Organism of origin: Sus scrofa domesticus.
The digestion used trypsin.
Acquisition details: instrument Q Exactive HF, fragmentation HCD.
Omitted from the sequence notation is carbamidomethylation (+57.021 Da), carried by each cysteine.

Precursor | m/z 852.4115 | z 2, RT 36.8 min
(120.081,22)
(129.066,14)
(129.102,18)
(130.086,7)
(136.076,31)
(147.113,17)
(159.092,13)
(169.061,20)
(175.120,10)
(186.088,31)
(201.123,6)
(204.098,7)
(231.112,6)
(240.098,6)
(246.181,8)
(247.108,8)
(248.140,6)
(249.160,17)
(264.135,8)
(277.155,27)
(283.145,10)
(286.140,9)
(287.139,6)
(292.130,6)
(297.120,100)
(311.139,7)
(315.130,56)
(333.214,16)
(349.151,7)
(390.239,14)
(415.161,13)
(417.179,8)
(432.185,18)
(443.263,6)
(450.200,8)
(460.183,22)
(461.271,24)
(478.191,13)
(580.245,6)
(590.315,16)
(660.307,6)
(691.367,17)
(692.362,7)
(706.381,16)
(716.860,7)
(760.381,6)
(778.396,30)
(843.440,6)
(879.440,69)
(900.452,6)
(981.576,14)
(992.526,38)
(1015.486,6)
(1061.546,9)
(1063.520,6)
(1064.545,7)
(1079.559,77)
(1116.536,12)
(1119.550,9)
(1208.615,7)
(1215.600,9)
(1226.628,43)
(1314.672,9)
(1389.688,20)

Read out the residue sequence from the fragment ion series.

The neutral mass calculated from the precursor m/z 852.4115 and charge 2+ is 1702.808 Da.

Series: y; read from: C-terminus; start: water plus a proton (19.018):
y1 147.113: +128.095 = K
y2 246.181: +99.068 = V
y3 333.214: +87.033 = S
y4 461.271: +128.057 = Q
y5 590.315: +129.044 = E
y6 691.367: +101.052 = T
y7 778.396: +87.029 = S
y8 879.440: +101.044 = T
y9 992.526: +113.086 = L/I
y10 1079.559: +87.033 = S
y11 1226.628: +147.069 = F
y12 1389.688: +163.060 = Y
Difference between MH+ and the last y ion: 314.13 = possibly Q + W (order not shown)

b ladder, starting at 1.007 for a proton, read from the N-terminus:
b 315.130: +314.123 = possibly Q + W (order not shown)
b 478.191: +163.061 = Y

Combined: [314.123]YFSLTSTEQSVK. These steps give only the mass of each gap. Each L may be isoleucine.

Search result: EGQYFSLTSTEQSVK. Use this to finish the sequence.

EGQ accounts for the 314.123 gap (calc. 314.123).
The peptide's calculated mass is 1702.805 Da.

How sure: 99%
Ions assigned:
immonium F 120.08
y_1-H2O 129.10
y_1-NH3 130.09
immonium Y 136.08
y_1 147.11
b_2-H2O 169.06
internal GQ 186.09
internal SL 201.12
y_2 246.18
internal QY-CO 264.14
internal YF-CO 283.15
a_3 287.14
internal QY 292.13
b_3-H2O 297.12
internal YF 311.14
b_3 315.13
y_3 333.21
internal GQY 349.15
y_4-H2O 443.26
a_4 450.20
b_4-H2O 460.18
y_4 461.27
b_4 478.19
y_5 590.32
y_6 691.37
y_7-H2O 760.38
y_7 778.40
y_8 879.44
y_9 992.53
y_10-H2O 1061.55
y_10 1079.56
y_11-H2O 1208.62
y_11 1226.63
y_12 1389.69